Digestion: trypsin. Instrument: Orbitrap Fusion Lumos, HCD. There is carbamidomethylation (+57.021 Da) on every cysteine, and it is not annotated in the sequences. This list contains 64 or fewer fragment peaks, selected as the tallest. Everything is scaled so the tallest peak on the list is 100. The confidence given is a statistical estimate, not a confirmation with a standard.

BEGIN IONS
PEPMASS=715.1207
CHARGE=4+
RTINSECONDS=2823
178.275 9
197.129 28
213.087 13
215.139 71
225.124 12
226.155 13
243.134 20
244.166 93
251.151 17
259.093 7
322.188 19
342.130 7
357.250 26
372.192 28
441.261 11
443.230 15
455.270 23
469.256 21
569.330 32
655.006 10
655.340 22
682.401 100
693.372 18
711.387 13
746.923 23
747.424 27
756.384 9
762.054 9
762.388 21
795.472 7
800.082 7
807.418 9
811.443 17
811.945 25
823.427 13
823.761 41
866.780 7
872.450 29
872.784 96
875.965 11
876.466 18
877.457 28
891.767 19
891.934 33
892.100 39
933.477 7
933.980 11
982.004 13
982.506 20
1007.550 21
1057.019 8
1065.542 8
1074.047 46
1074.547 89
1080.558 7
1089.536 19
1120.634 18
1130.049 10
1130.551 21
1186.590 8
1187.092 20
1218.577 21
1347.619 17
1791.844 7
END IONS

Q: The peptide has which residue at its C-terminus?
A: Lysine, i.e. K.

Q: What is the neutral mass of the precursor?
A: 2856.454 Da = 4 × (m/z − 1.00728).

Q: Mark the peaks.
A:
y12^2+	682.40
y2	244.17
y19^2+ iso1	1074.55
a2	215.14
y19^2+	1074.05
y5	569.33
y23^3+	872.45
b3-H2O	372.19
int VP	197.13
b8-H2O	877.46
y13^2+ iso1	747.42
y3	357.25
y14^2+ iso1	811.95
y13^2+	746.92
y12^3+	455.27
y17^3+ iso1	655.34
b11-H2O	1218.58
int FALH	469.26
y20^3+ iso1	762.39
b2	243.13
y17^2+ iso1	982.51
int ALH	322.19
b10-H2O	1089.54
b6-H2O	693.37
y15^2+ iso1	876.47
b12-H2O	1347.62
int LH	251.15
y14^2+	811.44
b4-H2O	443.23
int PD	213.09
y2-H2O	226.16
y17^2+	982.00
b6	711.39
y22^3+	823.43
b2-H2O	225.12
y16^2+ iso1	933.98
y15^2+	875.97
y17^3+	655.01
y20^3+	762.05
y19-NH3^2+	1065.54
y16^2+	933.48
int EE	259.09
int PDE	342.13

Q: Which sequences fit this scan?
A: ELFALHPSPDEEEPIERLSVPDIPK - 99%

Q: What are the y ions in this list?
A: y2, y3, y5, y12, y13, y14, y15, y16, y17, y19, y20, y22 and y23.

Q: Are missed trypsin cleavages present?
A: 1 left uncut: after R17.